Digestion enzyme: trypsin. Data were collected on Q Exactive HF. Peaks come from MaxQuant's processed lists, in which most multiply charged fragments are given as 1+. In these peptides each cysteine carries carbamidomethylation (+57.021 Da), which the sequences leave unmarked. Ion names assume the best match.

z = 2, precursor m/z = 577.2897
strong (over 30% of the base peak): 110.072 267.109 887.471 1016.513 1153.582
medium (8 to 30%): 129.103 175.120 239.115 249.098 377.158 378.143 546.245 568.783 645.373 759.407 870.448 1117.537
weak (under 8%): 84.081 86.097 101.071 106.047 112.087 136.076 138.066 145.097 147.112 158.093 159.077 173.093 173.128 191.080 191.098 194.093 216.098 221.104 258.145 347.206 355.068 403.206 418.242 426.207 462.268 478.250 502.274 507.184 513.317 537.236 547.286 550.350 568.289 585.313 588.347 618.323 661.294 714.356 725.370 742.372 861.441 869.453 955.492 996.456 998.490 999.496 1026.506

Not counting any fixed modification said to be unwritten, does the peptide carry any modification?
No, there is none to report.

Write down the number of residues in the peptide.
It contains 11 residues.

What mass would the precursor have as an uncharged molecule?
1152.565 Da, obtained as 2 × (m/z − 1.00728).

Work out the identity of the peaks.
175.120 is y1 +R, 347.206 is y3 +TA, 418.242 is y4 +A, 588.347 is y6 +GL, 645.373 is y7 +G, 759.407 is y8 +N, 887.471 is y9 +Q, 1016.513 is y10 +E, 267.109 is b2 +HE, 158.093 is y1-17, 513.317 is y5-18, 869.453 is y9-18, 870.448 is y9-17, 999.496 is y10-17, 249.098 is b2-18, 377.158 is b3-18, 378.143 is b3-17, 239.115 is a2, 568.289 is precursor-18^2, 568.783 is precursor-17^2, 145.097 is int AT-28, 173.093 is int AT, 86.097 is imm L/I, 101.071 is imm Q, 110.072 is imm H, 112.087 is imm R-17

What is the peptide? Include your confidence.
#1 HEQNGGLATAR (confidence 99%)

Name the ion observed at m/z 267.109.
The ion b2 gives the peak at m/z 267.109; it corresponds to the first 2 residues (HE), charge 1+.

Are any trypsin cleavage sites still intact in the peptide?
No site was missed.

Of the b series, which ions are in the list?
b2.

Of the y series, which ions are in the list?
y1, y3, y4, y6, y7, y8, y9 and y10.